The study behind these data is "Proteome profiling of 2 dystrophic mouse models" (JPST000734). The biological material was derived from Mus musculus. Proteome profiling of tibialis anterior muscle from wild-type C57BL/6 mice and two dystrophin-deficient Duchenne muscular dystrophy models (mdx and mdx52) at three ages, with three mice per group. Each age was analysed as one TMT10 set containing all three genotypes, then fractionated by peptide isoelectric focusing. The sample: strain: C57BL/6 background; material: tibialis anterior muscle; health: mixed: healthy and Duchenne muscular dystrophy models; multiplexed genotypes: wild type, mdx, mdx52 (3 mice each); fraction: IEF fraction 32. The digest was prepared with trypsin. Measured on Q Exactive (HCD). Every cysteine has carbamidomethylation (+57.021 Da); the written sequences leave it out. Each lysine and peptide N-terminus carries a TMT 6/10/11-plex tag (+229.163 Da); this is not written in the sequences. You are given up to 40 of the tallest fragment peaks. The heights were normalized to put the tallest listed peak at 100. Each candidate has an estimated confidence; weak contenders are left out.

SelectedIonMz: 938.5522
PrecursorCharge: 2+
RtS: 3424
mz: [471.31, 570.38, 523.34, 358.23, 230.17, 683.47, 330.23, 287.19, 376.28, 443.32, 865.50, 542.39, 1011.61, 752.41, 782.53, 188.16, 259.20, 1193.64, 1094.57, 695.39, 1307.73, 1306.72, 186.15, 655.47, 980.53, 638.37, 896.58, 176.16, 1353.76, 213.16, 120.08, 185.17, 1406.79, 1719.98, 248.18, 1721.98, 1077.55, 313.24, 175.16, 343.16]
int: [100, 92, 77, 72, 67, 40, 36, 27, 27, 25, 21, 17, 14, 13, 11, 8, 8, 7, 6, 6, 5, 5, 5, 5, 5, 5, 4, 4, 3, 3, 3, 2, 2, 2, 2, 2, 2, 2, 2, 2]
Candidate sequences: {"GALVIVNDLGGDFK": 0.99}
Matched intensity: 96%
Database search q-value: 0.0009
Species: Mus musculus
Fragment matches: 376.28 (y1) | 523.34 (y2) | 638.37 (y3) | 695.39 (y4) | 752.41 (y5) | 865.50 (y6) | 980.53 (y7) | 1094.57 (y8) | 1193.64 (y9) | 1306.72 (y10) | 287.19 (b1) | 358.23 (b2) | 471.31 (b3) | 570.38 (b4) | 683.47 (b5) | 782.53 (b6) | 896.58 (b7) | 1011.61 (b8) | 1353.76 (b12) | 1077.55 (y8-NH3) | 259.20 (a1) | 330.23 (a2) | 443.32 (a3) | 542.39 (a4) | 655.47 (a5) | 185.17 (internal LV-CO) | 213.16 (internal LV) | 343.16 (internal NDL) | 120.08 (Imm-F) | 230.17 (tag ion) | 1307.73 (y10 iso1)